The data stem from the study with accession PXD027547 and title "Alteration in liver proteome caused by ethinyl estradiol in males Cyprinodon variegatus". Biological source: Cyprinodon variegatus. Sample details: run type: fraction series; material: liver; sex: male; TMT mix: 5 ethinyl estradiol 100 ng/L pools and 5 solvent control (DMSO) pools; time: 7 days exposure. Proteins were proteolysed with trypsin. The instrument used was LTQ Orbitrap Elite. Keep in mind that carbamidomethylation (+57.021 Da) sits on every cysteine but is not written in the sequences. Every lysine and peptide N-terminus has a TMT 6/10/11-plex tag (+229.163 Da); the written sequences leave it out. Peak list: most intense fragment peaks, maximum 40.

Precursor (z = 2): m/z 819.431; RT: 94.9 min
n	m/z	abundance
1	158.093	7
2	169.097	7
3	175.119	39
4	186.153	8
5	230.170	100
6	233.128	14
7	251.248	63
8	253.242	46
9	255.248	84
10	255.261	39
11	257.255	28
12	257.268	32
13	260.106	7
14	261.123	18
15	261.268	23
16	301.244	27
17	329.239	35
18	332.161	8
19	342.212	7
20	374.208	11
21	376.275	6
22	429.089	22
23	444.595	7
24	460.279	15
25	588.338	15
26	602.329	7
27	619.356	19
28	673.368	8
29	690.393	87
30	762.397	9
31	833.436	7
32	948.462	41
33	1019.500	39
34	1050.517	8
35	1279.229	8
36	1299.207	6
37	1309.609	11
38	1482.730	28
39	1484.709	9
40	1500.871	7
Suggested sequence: VMQSSADAPYIAR
How sure: 99%
Modifications: only the fixed ones; Chemical formula: C68[13C]4H117N18[15N]O22S; Calculated monoisotopic mass: 1636.8446 Da; Bond coverage: 8 of 12; Protein: Acetyl-CoA acyltransferase 2 (A0A3Q2ECR0); Termini: one end was not made by the enzyme
What each peak is:
- tag ion, 230.170
- y6, 690.393
- b7, 948.462
- b8, 1019.500
- y1, 175.119
- b1, 329.239
- a1, 301.244
- y5, 619.356
- b3, 588.338
- b2, 460.279
- int PYI, 374.208
- y12, 1309.609
- b5, 762.397
- y10, 1050.517
- int APY, 332.161
- y6-17, 673.368
- y3-17, 342.212
- y5-17, 602.329
- b6, 833.436
- y1-17, 158.093